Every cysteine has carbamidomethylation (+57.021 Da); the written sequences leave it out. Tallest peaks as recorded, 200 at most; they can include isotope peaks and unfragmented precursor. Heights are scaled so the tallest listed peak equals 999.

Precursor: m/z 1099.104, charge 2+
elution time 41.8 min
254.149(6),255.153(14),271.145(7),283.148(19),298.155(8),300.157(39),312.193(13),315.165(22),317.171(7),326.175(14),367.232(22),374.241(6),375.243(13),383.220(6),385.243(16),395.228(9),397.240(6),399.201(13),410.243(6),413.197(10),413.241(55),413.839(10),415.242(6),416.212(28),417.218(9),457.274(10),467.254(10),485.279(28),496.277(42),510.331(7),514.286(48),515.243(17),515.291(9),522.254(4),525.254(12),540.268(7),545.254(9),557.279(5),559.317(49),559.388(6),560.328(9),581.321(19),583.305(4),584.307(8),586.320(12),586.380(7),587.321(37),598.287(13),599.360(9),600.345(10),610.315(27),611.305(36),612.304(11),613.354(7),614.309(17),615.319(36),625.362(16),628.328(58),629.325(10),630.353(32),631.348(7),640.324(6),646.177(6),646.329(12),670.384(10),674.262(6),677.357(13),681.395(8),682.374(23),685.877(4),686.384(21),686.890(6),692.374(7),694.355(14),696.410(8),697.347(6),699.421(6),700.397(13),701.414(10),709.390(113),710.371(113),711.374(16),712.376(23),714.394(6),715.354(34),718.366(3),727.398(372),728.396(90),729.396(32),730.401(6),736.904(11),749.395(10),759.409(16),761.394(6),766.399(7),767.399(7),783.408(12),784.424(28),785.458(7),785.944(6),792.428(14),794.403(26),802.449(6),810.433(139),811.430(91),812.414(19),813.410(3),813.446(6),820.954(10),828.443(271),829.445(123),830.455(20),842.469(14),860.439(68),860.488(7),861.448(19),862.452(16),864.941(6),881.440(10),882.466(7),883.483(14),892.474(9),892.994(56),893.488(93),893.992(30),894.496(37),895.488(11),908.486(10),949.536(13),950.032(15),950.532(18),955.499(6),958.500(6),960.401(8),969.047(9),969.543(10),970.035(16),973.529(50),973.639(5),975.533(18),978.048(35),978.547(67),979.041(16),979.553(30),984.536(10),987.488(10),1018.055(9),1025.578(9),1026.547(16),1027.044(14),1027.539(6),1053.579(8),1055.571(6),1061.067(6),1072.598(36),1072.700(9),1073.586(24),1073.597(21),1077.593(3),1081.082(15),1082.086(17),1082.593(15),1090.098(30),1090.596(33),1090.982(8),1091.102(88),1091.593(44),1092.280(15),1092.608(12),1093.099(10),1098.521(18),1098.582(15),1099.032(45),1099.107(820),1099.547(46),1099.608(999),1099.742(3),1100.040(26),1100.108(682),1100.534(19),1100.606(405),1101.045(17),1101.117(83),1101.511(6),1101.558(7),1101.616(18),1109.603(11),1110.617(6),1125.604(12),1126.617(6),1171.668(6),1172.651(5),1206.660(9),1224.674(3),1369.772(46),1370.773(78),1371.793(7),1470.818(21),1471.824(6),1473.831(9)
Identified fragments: 374.241 y3 +NLK | 559.317 y5 +GQ | 630.353 y6 +A | 759.409 y7 +E | 860.439 y8 +T | 973.529 y9 +L | 1072.598 y10 +V | 1171.668 y11 +V | 1369.772 y13 +PT | 1470.818 y14 +T | 785.458 y15^2 +V | 842.469 y16^2 +N | 892.994 y17^2 +T | 949.536 y18^2 +I | 978.048 y19^2 +G | 300.157 b3 +EIG | 413.241 b4 +I | 514.286 b5 +T | 628.328 b6 +N | 727.398 b7 +V | 828.443 b8 +T | 1026.547 b10 +PT | 1125.604 b11 +V | 1224.674 b12 +V | 485.279 y4-17 | 1055.571 y10-17 | 969.047 y19-18^2 | 1025.578 y20-18^2 | 395.228 b4-18 | 496.277 b5-18 | 610.315 b6-18 | 611.305 b6-17 | 709.390 b7-18 | 710.371 b7-17 | 810.433 b8-18 | 908.486 b9-17 | 1206.660 b12-18 | 385.243 a4 | 1090.098 parent-18^2 | 1099.107 parent^2 | 315.165 int TNV | 416.212 int TNVT | 510.331 int PTVVL | 417.218 int TNVT isotope | 515.291 b5 isotope | 612.304 b6-17 isotope | 711.374 b7-17 isotope | 728.396 b7 isotope | 729.396 b7 2nd isotope | 730.401 b7 3rd isotope | 811.430 b8-18 isotope | 829.445 b8 isotope | 830.455 b8 2nd isotope | 861.448 y8 isotope | 862.452 y8 2nd isotope | 893.488 y17^2 isotope | 893.992 y17^2 2nd isotope | 894.496 y17^2 3rd isotope | 950.032 y18^2 isotope | 950.532 y18^2 2nd isotope | 969.543 y19-18^2 isotope | 978.547 y19^2 isotope | 979.041 y19^2 2nd isotope | 1073.597 y10 isotope | 1090.596 parent-18^2 isotope | 1099.608 parent^2 isotope | 1100.108 parent^2 2nd isotope | 1100.606 parent^2 3rd isotope | 1471.824 y14 isotope
First choice: EIGITNVTPTVVLTEAGQNLK (99%)
Mods: none
Elemental formula: C96H165N25O33
Explained intensity: 76%
Bond coverage: 15 of 20
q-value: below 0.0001
Observed mass: 2196.193 Da

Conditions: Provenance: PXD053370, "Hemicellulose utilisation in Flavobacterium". The sample was prepared from Flavobacterium sp. F52. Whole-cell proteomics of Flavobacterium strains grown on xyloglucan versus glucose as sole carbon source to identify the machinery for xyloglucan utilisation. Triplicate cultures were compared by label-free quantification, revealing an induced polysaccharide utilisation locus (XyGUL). Enzyme used for proteolysis: trypsin. Instrument: Orbitrap Fusion.